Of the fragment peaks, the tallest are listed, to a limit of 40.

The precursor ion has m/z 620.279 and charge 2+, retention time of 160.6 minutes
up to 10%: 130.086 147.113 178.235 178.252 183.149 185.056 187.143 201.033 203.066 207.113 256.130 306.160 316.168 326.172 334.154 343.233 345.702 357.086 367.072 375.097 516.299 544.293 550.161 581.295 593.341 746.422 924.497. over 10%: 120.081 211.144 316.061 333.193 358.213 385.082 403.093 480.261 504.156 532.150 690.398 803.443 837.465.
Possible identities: {"C(+39.99)GDSFPIFWK": 0.75}
Peak identities:
- Imm-F, 120.081
- y(1)-17, 130.086
- y(1), 147.113
- internal PI-28, 183.149
- internal DS-18, 185.056
- b(2), 201.033
- internal DS, 203.066
- internal PI, 211.144
- internal FW-28, 306.160
- b(3), 316.061
- y(2)-17, 316.168
- y(2), 333.193
- internal FW, 334.154
- y(5)^2, 345.702
- internal FPI, 358.213
- a(4), 375.097
- b(4)-18, 385.082
- b(4), 403.093
- y(3), 480.261
- b(5)-18, 532.150
- internal PIFW, 544.293
- b(5), 550.161
- y(4), 593.341
- y(5), 690.398
- y(6), 837.465
- y(7), 924.497

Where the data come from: Species: Caenorhabditis elegans. Sample details: material: whole body; genotype: wild type; treatment: Escherichia coli OP50 (control); time: 12 h post L4 (young adult); medium: peptone-free medium plates. Protease used: trypsin. Peptides were fragmented with HCD and the spectra were recorded on Orbitrap Fusion Lumos.